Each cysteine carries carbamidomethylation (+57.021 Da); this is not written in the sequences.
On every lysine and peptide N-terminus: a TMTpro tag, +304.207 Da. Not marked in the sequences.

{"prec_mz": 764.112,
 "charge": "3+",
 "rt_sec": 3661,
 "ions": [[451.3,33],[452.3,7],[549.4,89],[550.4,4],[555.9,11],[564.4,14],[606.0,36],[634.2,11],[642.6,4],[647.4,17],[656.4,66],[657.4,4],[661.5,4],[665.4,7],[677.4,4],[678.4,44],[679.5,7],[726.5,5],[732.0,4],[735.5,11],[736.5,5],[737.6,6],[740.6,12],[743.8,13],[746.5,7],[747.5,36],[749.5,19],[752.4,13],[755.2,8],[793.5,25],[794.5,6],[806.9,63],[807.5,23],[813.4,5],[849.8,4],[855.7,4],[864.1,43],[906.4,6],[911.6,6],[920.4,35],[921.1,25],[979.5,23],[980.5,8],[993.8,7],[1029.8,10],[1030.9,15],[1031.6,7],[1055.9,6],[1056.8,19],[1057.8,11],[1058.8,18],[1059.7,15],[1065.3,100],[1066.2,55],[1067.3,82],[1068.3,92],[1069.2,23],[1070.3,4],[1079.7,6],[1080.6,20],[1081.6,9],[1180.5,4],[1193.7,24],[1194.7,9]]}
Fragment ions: 451.3 y1 +K, 564.4 y2 +L, 678.4 y3 +N, 793.5 y4 +D, 979.5 y5 +W, 1080.6 y6 +T, 1193.7 y7 +L, 737.6 b1 +K, 549.4 b5^2+, 606.0 b6^2+ +L, 656.4 b7^2+ +T, 749.5 b8^2+ +W, 806.9 b9^2+ +D, 864.1 b10^2+ +N, 920.4 b11^2+ +L, 661.5 y3-NH3, 1079.7 b5-H2O, 647.4 b7-H2O^2+, 740.6 b8-H2O^2+, 911.6 b11-H2O^2+, 452.3 y1 isotope, 679.5 y3 isotope, 794.5 y4 isotope, 980.5 y5 isotope, 1081.6 y6 isotope, 1194.7 y7 isotope
Top candidate: KSASDLTWDNLK [high, 99%]
Calculated monoisotopic mass: 2289.3150 Da
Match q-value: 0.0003
Organism: Homo sapiens

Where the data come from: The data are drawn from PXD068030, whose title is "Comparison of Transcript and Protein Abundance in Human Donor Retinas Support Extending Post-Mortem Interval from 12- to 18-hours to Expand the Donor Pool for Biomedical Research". The origin of the sample is Homo sapiens. Conditions of this sample: material: retina (macular punch inferior to fovea); mixed in multiplex: post-mortem interval 12 h and 18 h, 7 donors; fraction: high pH fraction 32% acetonitrile. Protein digestion was performed with trypsin. Fragmentation by CID; spectra measured on Orbitrap Eclipse. Low-resolution MS/MS; allow 0.5 m/z on fragment masses.